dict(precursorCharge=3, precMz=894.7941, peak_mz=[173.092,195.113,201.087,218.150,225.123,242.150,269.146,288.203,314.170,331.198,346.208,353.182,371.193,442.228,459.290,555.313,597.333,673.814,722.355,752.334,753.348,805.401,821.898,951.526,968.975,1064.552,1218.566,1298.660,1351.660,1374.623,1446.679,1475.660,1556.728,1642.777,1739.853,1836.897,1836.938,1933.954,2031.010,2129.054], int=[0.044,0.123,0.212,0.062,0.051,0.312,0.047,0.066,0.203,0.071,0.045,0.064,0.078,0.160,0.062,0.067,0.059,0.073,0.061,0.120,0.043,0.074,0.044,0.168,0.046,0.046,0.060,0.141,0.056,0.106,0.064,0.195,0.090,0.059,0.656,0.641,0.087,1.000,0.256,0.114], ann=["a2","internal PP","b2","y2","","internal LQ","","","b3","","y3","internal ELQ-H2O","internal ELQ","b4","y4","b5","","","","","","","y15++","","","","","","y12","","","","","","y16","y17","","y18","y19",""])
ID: AELQLPPPPPPGHYGAW[+15.9949]AAQELQAK - 65%; alternatively something unlisted - 35%
Precursor neutral mass: 2681.360 Da

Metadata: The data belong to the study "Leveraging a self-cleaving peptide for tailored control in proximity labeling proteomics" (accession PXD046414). The sample was sourced from Homo sapiens. Conditions of this sample: material: cells; extract: streptavidin pull-down of biotinylated proteins. The protease used was trypsin. Acquisition instrument: Q Exactive HF. Note that fragments of known charge are reported as if singly charged.